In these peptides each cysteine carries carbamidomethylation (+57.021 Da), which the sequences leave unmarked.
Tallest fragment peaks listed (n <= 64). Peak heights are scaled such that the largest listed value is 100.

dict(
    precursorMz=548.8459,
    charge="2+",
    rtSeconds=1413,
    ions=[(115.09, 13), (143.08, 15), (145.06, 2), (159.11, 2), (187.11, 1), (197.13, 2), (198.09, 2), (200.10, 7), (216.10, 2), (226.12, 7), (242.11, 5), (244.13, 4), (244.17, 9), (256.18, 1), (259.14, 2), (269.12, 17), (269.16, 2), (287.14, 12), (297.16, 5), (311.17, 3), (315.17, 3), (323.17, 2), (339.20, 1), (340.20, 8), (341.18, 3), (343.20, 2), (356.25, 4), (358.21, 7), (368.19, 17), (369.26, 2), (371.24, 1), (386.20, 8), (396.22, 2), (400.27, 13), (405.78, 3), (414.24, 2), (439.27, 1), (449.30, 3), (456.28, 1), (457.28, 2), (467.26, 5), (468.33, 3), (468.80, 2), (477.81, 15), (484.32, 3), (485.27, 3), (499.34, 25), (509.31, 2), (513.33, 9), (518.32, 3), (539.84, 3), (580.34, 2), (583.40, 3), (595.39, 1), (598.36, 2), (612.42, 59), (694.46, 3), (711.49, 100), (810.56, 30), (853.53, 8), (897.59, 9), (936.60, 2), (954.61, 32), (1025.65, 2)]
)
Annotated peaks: a2 115.09, b2 143.08, internal-GS 145.06, internal-SV-CO 159.11, internal-SV 187.11, internal-AGS-H2O 198.09, b3 200.10, internal-AGS 216.10, internal-GSV-H2O 226.12, internal-GSV 244.13, y2 244.17, internal-VR 256.18, a4 259.14, b4-H2O 269.12, b4 287.14, internal-AGSV 315.17, internal-GSVV 343.20, y6++ 356.25, a5 358.21, b5-H2O 368.19, internal-LVR 369.26, b5 386.20, y3 400.27, y7++ 405.78, y8++ 449.30, a6 457.28, b6-H2O 467.26, internal-VLVR 468.33, y9-H2O++ 468.80, y9++ 477.81, b6 485.27, y4 499.34, y10++ 513.33, precursor-H2O++ 539.84, b7-H2O 580.34, y5-NH3 595.39, b7 598.36, y5 612.42, y6-NH3 694.46, y6 711.49, y7 810.56, b9 853.53, y8 897.59, y9-H2O 936.60, y9 954.61, y10 1025.65
First choice: AAGSVVLVRPK [99%]
PTMs: none
Molecular formula: C49H89N15O13
Calculated monoisotopic mass: 1095.6764 Da
Matched intensity: 91%
Backbone bonds with an ion: 9 of 10
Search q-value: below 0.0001
Organism: Toxoplasma gondii
Order not fixed by the main ion series: P10-K11

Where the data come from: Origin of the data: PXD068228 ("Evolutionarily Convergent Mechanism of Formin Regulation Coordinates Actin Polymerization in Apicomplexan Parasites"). The origin of the sample is Toxoplasma gondii ME49. Conditions of this sample: strain: ME49; extract: in-gel tryptic digest. Proteolysis was carried out with trypsin. Measurements were performed with Orbitrap Eclipse as the instrument.